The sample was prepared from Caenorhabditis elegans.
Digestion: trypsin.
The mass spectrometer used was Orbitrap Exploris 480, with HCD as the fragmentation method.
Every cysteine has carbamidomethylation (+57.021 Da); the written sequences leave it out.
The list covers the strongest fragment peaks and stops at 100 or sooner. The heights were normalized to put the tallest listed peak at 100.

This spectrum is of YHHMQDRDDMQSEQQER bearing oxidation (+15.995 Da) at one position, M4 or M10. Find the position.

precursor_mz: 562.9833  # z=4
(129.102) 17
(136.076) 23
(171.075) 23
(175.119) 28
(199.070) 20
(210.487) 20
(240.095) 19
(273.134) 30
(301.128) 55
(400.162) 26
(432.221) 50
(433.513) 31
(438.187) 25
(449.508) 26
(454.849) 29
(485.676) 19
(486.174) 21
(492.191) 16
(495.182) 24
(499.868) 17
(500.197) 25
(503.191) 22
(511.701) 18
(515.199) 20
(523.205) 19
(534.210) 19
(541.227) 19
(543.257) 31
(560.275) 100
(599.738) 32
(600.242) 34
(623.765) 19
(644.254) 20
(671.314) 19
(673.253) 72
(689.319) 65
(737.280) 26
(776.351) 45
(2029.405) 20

M10 fits b9+++ at 400.162 and b9++ at 599.738; the alternative, M4, fails to. Position of the modification: M10. Written out: YHHMQDRDDM(ox)QSEQQER.

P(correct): 90%
Not ruled out: YHHM(ox)QDRDDMQSEQQER [5%]
Labelled peaks (best match):
immonium Y 136.076
y1 175.119
a2 273.134
b2 301.128
b9+++ 400.162
y3 432.221
b3 438.187
y4-NH3 543.257
y4 560.275
b9++ 599.738
b9++ iso1 600.242
y5-H2O 671.314
b10++ 673.253
y5 689.319
b11++ 737.280
y6 776.351